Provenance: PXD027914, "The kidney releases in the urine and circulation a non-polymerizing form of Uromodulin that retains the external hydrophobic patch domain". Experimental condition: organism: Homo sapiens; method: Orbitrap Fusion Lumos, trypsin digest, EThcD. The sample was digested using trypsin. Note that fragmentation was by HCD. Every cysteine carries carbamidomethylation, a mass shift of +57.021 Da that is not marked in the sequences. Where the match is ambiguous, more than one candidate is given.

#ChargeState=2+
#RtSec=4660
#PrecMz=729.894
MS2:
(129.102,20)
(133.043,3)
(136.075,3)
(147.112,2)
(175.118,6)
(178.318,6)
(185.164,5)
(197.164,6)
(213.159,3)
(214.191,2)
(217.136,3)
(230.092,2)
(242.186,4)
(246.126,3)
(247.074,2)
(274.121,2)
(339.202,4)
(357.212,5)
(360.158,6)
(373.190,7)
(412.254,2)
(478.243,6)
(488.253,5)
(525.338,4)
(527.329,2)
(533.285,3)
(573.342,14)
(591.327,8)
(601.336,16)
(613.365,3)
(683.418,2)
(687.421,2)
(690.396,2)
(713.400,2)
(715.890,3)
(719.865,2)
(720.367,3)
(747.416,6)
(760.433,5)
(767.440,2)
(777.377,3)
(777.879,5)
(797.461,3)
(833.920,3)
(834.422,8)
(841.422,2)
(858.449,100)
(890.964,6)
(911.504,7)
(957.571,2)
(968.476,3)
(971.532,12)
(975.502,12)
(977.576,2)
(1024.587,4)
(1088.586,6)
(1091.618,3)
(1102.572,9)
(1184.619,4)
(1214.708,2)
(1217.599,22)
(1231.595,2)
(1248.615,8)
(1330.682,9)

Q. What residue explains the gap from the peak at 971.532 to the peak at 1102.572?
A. The gap is 131.040, which matches methionine (M), residue mass 131.040.

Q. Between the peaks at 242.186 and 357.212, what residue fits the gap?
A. The difference is 115.026, which corresponds to aspartate (D), residue mass 115.027.

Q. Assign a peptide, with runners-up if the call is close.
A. KLDMIPVECVVR
Match probability: 99%

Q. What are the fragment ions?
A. 175.118 [y1], 533.285 [y4], 858.449 [y7], 971.532 [y8], 1102.572 [y9], 1217.599 [y10], 1330.682 [y11], 242.186 [b2], 357.212 [b3], 488.253 [b4], 601.336 [b5], 797.461 [b7], 841.422 [y7-NH3], 339.202 [b3-H2O], 214.191 [a2], 573.342 [a5], 247.074 [int DM], 360.158 [int LDM], 133.043 [C(cam) immonium]
Likely also present: IVCLNNGVLGM(+15.99)VR (2+, m/z 730.89): 213.159 [b2], 373.190 [b3], 478.243 [y4], 591.327 [y5], 690.396 [y6], 747.416 [y7], 975.502 [y9], 1088.586 [y10], 1248.615 [y11]